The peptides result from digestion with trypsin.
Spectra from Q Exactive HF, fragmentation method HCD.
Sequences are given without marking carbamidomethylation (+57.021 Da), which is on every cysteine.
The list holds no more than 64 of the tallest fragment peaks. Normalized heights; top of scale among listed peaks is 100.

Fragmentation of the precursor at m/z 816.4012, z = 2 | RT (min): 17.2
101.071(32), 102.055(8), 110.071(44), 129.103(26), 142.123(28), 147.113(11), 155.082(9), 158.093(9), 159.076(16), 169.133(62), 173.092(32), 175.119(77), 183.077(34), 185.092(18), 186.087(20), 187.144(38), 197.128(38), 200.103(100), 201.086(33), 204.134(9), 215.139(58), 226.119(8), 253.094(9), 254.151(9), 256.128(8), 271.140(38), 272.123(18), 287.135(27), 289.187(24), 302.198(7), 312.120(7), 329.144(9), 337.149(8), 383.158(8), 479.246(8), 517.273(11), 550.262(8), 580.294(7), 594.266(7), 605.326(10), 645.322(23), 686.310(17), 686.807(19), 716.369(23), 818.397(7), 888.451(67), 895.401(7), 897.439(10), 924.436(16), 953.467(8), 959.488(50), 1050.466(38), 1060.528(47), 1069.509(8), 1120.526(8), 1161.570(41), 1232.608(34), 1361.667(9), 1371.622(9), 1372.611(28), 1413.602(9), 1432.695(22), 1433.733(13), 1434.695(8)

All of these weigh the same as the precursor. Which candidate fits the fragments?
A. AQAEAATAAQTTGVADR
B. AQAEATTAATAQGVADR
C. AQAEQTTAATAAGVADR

Selected: B, AQAEATTAATAQGVADR.

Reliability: very high
Fragment matches: 175.119 y1 +R, 517.273 y5, 645.322 y6 +Q, 716.369 y7 +A, 888.451 y9 +AT, 959.488 y10 +A, 1060.528 y11 +T, 1161.570 y12 +T, 1232.608 y13 +A, 1361.667 y14 +E, 1432.695 y15 +A, 200.103 b2 +AQ, 271.140 b3 +A, 158.093 y1-NH3, 183.077 b2-NH3, 383.158 b4-NH3, 155.082 int(AT-H2O), 173.092 int(AT), 186.087 int(QG), 201.086 int(AE), 272.123 int(AEA), 329.144 int(QAE), 101.071 imm. Q, 102.055 imm. E